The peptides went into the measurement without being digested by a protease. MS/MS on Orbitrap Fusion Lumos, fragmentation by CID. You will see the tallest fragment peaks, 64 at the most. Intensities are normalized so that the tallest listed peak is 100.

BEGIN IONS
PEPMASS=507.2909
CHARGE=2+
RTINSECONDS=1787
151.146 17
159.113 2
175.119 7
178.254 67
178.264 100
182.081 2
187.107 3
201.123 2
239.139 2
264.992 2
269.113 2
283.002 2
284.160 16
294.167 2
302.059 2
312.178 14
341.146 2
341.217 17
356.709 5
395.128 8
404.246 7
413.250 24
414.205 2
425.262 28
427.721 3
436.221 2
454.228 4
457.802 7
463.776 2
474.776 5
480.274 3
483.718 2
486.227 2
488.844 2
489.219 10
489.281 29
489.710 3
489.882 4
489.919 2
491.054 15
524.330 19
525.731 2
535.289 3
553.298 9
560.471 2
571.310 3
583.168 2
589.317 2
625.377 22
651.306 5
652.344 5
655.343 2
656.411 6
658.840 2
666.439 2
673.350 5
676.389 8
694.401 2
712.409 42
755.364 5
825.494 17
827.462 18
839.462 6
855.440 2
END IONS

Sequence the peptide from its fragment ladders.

The precursor m/z of 507.2909 at charge 2+ translates to a neutral mass of 1012.567 Da.

The y-ion series, read from the C-terminus, with a start of 19.018 (water plus a proton):
y1 175.119: +156.101 = R
y2 312.178: +137.059 = H
y3 425.262: +113.084 = L/I
y4 524.330: +99.068 = V
y5 625.377: +101.047 = T
y6 712.409: +87.032 = S
y7 825.494: +113.085 = L/I
MH+ - last y ion: 188.08 = tentatively G + M, or S + T, order unknown

Stepping through the b ions from the N-terminus, beginning from a proton (1.007):
b(n) 589.317: +588.310 = residues left unassigned
b(n) 839.462: +250.145 = tentatively H + L/I, order unknown
From the last b ion up to MH+ less water: 156.10 = R

The steps fix <188.08>LSTVLHR, where a mass stands for residues that they leave open. L = Leu or Ile.

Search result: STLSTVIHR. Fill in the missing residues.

- ST: calculated 188.080, observed 188.08
Calculated mass 1012.567 Da; observed 1012.567 Da.

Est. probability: 99%
What each peak is:
mz,ion
175.119,y1
312.178,y2
425.262,y3
524.330,y4
625.377,y5
712.409,y6
356.709,y6++
825.494,y7
413.250,y7++
463.776,y8++
589.317,b6
839.462,b8
294.167,y2-H2O
694.401,y6-H2O
404.246,y7-H2O++
284.160,b3-H2O
571.310,b6-H2O